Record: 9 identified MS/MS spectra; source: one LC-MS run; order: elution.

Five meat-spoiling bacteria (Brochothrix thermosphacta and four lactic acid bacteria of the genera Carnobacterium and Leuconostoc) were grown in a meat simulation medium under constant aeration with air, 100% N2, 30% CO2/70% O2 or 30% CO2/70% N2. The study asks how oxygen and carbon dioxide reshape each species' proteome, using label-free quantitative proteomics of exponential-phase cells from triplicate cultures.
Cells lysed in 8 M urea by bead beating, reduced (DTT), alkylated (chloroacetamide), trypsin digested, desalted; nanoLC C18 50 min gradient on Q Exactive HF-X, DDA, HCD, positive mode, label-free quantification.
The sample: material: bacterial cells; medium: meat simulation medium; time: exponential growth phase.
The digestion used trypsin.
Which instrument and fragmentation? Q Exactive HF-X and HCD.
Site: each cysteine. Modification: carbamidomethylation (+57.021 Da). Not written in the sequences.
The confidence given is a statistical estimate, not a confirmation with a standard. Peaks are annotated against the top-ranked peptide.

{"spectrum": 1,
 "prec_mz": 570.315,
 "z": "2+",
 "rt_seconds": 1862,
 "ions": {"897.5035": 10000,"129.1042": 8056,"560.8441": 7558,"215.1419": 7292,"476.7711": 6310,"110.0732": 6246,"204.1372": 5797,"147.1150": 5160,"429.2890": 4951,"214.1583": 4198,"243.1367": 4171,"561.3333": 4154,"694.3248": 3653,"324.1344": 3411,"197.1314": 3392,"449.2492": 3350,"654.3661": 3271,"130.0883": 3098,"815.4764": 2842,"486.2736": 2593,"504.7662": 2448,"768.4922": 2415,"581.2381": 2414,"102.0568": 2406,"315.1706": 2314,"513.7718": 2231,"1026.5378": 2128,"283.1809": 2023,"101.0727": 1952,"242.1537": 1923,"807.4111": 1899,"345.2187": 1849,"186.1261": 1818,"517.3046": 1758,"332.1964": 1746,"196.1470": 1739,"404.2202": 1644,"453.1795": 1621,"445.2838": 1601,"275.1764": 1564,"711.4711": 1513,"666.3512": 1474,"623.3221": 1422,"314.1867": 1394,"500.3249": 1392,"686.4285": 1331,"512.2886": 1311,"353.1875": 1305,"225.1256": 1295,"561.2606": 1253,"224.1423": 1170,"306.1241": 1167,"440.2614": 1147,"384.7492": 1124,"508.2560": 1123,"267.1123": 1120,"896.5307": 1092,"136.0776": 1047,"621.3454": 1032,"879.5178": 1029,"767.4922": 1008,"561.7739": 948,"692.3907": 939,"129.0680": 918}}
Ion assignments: 102.06 [immonium E], 110.07 [immonium H], 129.10 [y1-H2O], 130.09 [y1-NH3], 147.12 [y1], 215.14 [a2], 225.13 [b2-H2O], 243.14 [b2], 275.18 [y3], 404.22 [y4], 449.25 [y9++], 504.77 [y10-H2O++], 513.77 [y10++], 517.30 [y5], 623.32 [b6], 654.37 [y6], 1026.54 [y10]
Best hit: LEGSVHIEGAK
Estimated probability: 98%
Matched intensity: 34% | Neutral mass: 1138.615 Da
Apparently also in the isolation window: DAHEQLLQGK, 2+, precursor 569.80. Ions: 204.14 [y2], 324.13 [b3], 332.20 [y3], 445.28 [y4], 453.18 [b4], 581.24 [b5], 686.43 [y6], 694.32 [b6], 807.41 [b7], 815.48 [y7]

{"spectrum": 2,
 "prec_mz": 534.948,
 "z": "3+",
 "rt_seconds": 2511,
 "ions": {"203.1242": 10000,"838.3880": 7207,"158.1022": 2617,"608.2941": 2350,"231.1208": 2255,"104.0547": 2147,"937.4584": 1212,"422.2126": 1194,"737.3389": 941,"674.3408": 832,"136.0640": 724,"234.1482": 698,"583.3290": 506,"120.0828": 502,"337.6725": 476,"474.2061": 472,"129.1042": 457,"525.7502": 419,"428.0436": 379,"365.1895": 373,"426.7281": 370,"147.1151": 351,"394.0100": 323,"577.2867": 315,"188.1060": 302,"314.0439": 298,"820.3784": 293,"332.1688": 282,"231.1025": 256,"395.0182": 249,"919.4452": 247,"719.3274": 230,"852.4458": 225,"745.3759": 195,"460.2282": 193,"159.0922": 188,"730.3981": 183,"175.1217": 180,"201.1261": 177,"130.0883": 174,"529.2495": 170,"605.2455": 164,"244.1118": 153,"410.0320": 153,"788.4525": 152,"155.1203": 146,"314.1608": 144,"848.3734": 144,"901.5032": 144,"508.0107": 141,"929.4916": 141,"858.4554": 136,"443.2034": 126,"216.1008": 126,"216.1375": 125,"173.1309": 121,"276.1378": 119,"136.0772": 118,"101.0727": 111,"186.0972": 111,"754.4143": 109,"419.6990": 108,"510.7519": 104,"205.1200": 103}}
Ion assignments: 101.07 [immonium Q], 104.05 [immonium M], 120.08 [immonium F], 175.12 [y1], 337.67 [y6++], 510.75 [y9++], 577.29 [y5], 583.33 [b5], 674.34 [y6], 730.40 [b6], 745.38 [y7], 858.46 [b7], 901.50 [a8], 929.49 [b8]
Best hit: TRPVEFQAPGVMDR
Estimated probability: 90%
Matched intensity: 14% | Neutral mass: 1601.822 Da
Apparently also in the isolation window: MVTEWGMSK, 2+, precursor 534.75. Ions: 147.12 [y1], 231.12 [b2], 234.15 [y2], 332.17 [b3], 365.19 [y3], 422.21 [y4], 608.29 [y5], 737.34 [y6], 838.39 [y7], 937.46 [y8]

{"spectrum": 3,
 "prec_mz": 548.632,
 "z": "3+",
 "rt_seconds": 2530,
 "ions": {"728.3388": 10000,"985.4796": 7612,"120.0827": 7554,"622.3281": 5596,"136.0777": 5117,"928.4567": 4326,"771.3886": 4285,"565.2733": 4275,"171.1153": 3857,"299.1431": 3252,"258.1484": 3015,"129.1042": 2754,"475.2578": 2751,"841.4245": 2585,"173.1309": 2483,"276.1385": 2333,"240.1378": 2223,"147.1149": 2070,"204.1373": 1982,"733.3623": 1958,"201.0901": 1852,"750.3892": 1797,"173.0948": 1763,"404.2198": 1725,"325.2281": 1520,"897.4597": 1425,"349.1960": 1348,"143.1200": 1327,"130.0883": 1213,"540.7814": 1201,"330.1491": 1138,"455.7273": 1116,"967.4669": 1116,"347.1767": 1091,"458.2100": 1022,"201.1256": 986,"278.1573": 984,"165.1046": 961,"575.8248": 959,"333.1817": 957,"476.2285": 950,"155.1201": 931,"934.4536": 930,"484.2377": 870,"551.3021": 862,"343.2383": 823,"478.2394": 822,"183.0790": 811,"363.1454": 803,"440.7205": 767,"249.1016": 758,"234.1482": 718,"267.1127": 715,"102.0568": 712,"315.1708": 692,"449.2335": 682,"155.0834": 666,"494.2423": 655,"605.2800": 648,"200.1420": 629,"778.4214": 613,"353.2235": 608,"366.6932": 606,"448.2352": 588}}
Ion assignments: 102.06 [a1], 120.08 [immonium F], 129.10 [y1-H2O], 130.09 [y1-NH3], 147.11 [y1], 204.14 [y3++], 249.10 [b2-H2O], 267.11 [b2], 363.15 [b3-H2O], 476.23 [b4-H2O], 494.24 [b4], 575.82 [y9++], 778.42 [y6]
Best hit: EHNIPFKEQNLFK
Estimated probability: 90%
Matched intensity: 18% | Neutral mass: 1642.874 Da
Apparently also in the isolation window: EAFQFAAEGK, 2+, precursor 549.28. Ions: 201.09 [b2], 333.18 [y3], 404.22 [y4], 475.26 [y5], 622.33 [y6], 750.39 [y7], 897.46 [y8]

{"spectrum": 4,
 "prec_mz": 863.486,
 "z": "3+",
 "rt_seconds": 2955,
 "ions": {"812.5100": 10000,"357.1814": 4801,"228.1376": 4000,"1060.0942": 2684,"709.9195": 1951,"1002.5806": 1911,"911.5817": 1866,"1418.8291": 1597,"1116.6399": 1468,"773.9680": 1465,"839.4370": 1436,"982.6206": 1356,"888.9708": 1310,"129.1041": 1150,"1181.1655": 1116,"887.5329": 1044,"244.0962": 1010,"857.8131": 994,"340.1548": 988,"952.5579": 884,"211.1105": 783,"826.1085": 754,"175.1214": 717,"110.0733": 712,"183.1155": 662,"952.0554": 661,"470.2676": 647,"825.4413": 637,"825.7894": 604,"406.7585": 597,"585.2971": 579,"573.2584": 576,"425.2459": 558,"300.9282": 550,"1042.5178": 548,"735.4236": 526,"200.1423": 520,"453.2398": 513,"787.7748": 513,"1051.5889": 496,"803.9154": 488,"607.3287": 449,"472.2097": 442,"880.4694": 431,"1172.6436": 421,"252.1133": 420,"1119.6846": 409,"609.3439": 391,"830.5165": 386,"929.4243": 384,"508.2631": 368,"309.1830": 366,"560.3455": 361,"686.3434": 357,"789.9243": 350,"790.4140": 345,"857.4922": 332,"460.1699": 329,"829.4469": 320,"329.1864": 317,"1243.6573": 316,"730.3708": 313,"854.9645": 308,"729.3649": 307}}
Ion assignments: 110.07 [immonium H], 175.12 [y1], 200.14 [a2], 211.11 [b2-NH3], 228.14 [b2], 244.10 [internal NE], 329.19 [a3], 340.15 [b3-NH3], 357.18 [b3], 406.76 [y7++], 453.24 [b4-NH3], 470.27 [b4], 472.21 [internal NELD], 560.35 [y10++], 585.30 [b5], 607.33 [internal PTTHAV], 686.34 [b6], 709.92 [y13++], 773.97 [y14++], 787.77 [y21+++], 803.92 [b14++], 812.51 [y7], 825.79 [y22+++], 830.52 [y15++], 839.44 [b15++], 857.81 [prec-NH3+++], 887.53 [y16++], 888.97 [b16++], 911.58 [y8], 952.06 [y17++], 952.56 [y17++ 13C], 982.62 [y9], 1002.58 [y18++], 1042.52 [b9], 1051.59 [y19-NH3++], 1060.09 [y19++], 1116.64 [y20++], 1119.68 [y10], 1172.64 [y21-NH3++], 1181.17 [y21++], 1418.83 [y13]
Best hit: LNELDTENIKPTTHAVPLTNVLR
Estimated probability: 99%
Matched intensity: 83% | Neutral mass: 2587.436 Da

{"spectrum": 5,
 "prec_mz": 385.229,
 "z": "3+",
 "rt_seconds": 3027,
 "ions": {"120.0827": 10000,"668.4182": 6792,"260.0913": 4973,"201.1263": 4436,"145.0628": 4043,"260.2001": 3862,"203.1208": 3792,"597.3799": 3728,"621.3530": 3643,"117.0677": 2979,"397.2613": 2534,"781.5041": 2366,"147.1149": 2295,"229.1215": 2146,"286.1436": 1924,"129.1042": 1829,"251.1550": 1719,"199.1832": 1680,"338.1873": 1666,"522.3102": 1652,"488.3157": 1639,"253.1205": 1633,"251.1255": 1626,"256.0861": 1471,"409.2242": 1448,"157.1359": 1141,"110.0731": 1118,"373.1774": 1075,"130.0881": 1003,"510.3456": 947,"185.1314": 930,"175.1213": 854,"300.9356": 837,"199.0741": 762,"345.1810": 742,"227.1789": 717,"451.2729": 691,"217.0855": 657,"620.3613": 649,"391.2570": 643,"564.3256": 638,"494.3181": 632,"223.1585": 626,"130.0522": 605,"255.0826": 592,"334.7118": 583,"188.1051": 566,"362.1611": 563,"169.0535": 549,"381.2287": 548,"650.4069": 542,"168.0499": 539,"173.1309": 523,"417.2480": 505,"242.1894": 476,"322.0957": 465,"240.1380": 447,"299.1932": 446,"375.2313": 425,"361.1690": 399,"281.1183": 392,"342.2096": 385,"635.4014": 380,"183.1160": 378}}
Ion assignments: 110.07 [immonium H], 117.07 [a2], 129.10 [y1-H2O], 130.09 [y1-NH3], 145.06 [b2], 147.11 [y1], 242.19 [y2-H2O], 260.09 [b3], 260.20 [y2], 286.14 [internal GDL], 299.19 [y5++], 334.71 [y6++], 338.19 [internal SIH], 342.21 [internal DLL], 345.18 [a4], 373.18 [b4], 391.26 [y7++], 397.26 [y3], 409.22 [internal ASIH], 451.27 [internal SIHL], 510.35 [y4], 597.38 [y5], 650.41 [y6-H2O], 668.42 [y6], 781.50 [y7]
Best hit: SGDLLASIHLK
Estimated probability: 99%
Matched intensity: 49% | Neutral mass: 1152.665 Da

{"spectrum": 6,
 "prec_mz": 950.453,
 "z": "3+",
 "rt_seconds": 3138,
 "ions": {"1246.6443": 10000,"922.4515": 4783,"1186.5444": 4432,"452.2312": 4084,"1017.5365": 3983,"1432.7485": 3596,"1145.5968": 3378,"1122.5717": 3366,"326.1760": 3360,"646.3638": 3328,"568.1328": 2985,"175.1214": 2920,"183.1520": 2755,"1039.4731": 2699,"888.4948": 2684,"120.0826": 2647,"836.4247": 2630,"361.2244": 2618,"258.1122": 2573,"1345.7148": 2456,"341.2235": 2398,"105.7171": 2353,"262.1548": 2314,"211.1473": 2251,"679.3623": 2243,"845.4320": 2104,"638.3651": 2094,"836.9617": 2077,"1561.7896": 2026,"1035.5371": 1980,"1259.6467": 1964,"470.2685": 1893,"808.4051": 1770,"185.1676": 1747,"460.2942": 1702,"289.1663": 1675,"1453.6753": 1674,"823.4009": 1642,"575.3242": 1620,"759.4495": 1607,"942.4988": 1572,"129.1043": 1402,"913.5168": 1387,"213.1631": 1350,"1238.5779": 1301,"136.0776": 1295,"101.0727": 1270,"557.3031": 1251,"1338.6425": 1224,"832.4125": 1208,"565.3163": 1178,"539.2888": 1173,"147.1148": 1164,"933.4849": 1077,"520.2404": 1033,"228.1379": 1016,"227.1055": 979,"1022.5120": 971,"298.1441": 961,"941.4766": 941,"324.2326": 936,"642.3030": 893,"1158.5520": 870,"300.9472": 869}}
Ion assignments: 101.07 [immonium Q], 120.08 [immonium F], 136.08 [immonium Y], 175.12 [y1], 289.17 [y2], 326.18 [internal PID], 452.23 [y3], 520.24 [b9++], 565.32 [y4], 642.30 [b11++], 679.36 [y5], 808.41 [y6], 823.40 [b7], 832.41 [y14++], 922.45 [y7], 1035.54 [y8], 1039.47 [b9], 1122.57 [y9], 1158.55 [a10], 1186.54 [b10], 1338.64 [y11], 1453.68 [y12]
Best hit: SWHQVNATDFPIDSESLNENIYNR
Estimated probability: 99%
Matched intensity: 35% | Neutral mass: 2848.337 Da

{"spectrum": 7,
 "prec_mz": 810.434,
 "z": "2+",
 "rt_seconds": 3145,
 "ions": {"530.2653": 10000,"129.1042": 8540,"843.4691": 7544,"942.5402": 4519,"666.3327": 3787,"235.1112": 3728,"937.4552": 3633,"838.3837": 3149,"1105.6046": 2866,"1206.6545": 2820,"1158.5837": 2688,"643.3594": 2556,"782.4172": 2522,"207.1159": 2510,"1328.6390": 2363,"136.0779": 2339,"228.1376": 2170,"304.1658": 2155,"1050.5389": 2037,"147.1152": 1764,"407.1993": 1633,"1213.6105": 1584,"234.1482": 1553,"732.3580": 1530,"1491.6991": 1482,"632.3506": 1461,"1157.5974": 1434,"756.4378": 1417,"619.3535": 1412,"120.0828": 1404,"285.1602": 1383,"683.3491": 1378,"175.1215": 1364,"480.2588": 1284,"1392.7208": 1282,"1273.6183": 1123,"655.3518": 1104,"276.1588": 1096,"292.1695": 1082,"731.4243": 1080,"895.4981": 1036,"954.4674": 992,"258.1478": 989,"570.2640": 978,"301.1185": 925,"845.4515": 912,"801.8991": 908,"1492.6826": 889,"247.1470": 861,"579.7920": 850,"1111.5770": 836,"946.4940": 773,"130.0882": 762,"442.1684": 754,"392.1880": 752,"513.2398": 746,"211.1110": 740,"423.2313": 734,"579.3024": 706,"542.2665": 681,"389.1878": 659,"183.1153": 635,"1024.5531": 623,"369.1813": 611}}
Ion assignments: 136.08 [immonium Y], 175.12 [y1], 211.11 [b2-NH3], 228.14 [b2], 285.16 [b3], 301.12 [internal NGE], 304.17 [y2], 513.24 [y4-NH3], 530.27 [y4], 756.44 [y6], 843.47 [y7], 942.54 [y8], 1105.60 [y9], 1206.65 [y10], 1392.72 [y12]
Best hit: LNGETYVSLIPEER
Estimated probability: 99%
Matched intensity: 35% | Neutral mass: 1618.853 Da
Apparently also in the isolation window: KYDYIVGDWGFEK, 2+, precursor 810.40. Ions: 147.12 [y1], 276.16 [y2], 292.17 [b2], 407.20 [b3], 423.23 [y3], 570.26 [b4], 666.33 [y5], 683.35 [b5], 782.42 [b6], 838.38 [y7], 937.46 [y8], 954.47 [b8], 1050.54 [y9], 1213.61 [y10], 1328.64 [y11], 1491.70 [y12]

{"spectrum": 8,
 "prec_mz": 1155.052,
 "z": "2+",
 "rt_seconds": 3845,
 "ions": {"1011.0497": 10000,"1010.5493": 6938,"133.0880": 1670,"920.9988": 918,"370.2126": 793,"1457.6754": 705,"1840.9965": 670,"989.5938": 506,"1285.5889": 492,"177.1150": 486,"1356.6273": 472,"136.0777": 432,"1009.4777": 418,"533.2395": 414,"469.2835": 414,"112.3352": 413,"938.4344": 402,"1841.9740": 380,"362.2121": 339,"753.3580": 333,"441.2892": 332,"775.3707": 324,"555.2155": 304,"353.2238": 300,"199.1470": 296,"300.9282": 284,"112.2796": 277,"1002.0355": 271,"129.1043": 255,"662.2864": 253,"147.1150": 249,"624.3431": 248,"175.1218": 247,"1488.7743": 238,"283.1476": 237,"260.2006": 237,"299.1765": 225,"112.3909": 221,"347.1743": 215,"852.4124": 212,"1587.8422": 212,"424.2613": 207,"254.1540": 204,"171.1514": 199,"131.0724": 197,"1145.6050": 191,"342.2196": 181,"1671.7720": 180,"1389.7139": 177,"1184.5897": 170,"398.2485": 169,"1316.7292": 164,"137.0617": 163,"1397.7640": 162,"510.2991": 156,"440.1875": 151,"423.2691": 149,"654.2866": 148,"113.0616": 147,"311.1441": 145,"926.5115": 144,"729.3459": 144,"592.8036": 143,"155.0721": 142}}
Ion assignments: 136.08 [immonium Y], 171.15 [a2], 175.12 [y1], 199.15 [b2], 347.17 [y3], 362.21 [b3], 533.24 [y5], 662.29 [y6], 729.35 [y13++], 753.36 [b6], 775.37 [y7], 938.43 [y8], 1009.48 [y9], 1285.59 [y11], 1356.63 [y12], 1457.68 [y13], 1671.77 [y15]
Best hit: VVYFEDVTAEFAYLEGEGDR
Estimated probability: 99%
Matched intensity: 16% | Neutral mass: 2308.089 Da

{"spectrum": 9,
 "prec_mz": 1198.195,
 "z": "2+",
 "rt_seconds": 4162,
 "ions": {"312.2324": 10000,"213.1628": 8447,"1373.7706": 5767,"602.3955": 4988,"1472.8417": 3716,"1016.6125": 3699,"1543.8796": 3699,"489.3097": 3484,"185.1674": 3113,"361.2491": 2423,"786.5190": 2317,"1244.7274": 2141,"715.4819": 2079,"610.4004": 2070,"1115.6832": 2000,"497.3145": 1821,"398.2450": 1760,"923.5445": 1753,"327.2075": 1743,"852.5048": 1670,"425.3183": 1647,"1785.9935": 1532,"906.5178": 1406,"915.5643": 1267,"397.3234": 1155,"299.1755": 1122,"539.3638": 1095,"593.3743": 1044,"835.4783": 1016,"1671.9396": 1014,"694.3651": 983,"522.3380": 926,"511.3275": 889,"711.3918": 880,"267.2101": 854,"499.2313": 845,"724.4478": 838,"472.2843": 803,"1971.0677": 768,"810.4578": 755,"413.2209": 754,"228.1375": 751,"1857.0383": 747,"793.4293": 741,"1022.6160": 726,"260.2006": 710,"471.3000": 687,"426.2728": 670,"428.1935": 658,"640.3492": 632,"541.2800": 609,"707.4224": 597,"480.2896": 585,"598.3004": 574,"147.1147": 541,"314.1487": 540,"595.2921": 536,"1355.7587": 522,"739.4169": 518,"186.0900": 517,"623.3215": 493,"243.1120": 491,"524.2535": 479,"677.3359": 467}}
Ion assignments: 147.11 [y1], 185.17 [a2], 186.09 [internal NA], 213.16 [b2], 228.14 [internal IN], 243.11 [internal NQ], 260.20 [y2], 299.18 [internal INA], 312.23 [b3], 314.15 [internal ANQ], 327.21 [internal VIN], 361.25 [y3], 397.32 [a4], 398.25 [internal VINA], 413.22 [internal INAN], 425.32 [b4], 428.19 [internal NANQ], 471.30 [y4-H2O], 472.28 [y4-NH3], 489.31 [y4], 522.34 [b5-NH3], 539.36 [b5], 593.37 [b6-NH3], 602.40 [y5], 610.40 [b6], 707.42 [b7-NH3], 715.48 [y6], 724.45 [b7], 786.52 [y7], 835.48 [b8-NH3], 852.50 [b8], 906.52 [b9-NH3], 915.56 [y8], 923.54 [b9], 1016.61 [y9], 1022.62 [b10], 1115.68 [y10], 1244.73 [y11], 1355.76 [y12-H2O], 1373.77 [y12], 1472.84 [y13], 1543.88 [y14], 1671.94 [y15], 1785.99 [y16], 1857.04 [y17], 1971.07 [y18]
Best hit: IVVINANQAVEEVTEAIIQTLK
Estimated probability: 99%
Matched intensity: 87% | Neutral mass: 2394.375 Da